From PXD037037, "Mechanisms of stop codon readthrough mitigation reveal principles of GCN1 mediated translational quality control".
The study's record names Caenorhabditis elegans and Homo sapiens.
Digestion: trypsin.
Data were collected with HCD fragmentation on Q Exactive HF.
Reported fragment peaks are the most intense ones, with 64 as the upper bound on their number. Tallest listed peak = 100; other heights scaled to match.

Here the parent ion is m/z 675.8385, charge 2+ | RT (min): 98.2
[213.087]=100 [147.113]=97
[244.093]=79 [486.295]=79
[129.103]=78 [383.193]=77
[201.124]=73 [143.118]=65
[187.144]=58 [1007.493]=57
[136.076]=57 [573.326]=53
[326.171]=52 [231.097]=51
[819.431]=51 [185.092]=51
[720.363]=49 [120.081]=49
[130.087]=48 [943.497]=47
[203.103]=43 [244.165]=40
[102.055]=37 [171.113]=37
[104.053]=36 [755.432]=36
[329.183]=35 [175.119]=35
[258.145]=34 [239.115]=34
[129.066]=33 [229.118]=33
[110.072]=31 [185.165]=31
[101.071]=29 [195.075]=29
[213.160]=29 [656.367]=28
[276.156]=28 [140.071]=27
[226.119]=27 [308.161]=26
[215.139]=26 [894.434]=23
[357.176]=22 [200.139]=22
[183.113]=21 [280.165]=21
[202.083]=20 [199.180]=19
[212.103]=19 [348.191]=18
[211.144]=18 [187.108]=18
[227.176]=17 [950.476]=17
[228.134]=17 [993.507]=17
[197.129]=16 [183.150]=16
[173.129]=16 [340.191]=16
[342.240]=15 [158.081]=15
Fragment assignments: 147.11 = y1; 276.16 = y2; 486.30 = y4; 573.33 = y5; 720.36 = y6; 819.43 = y7; 950.48 = y8; 1007.49 = y9; 231.10 = b2; 129.10 = y1-H2O; 130.09 = y1-NH3; 258.15 = y2-H2O; 656.37 = y6-CH4SO; 755.43 = y7-CH4SO; 943.50 = y9-CH4SO; 213.09 = b2-H2O; 326.17 = b3-H2O; 383.19 = b4-H2O; 102.06 = a1; 203.10 = a2; 340.19 = internal PLE; 104.05 = imm M
Sequences that fit: {"ETLGMVM(+15.99)SPLEK": "99%"}
Mods: oxidation on M7
Molecular formula: C57H99N13O20S2
Theoretical neutral mass: 1349.6571 Da
Matched intensity: 46%
Protein's organism: Caenorhabditis elegans
Neutral mass: 1349.662 Da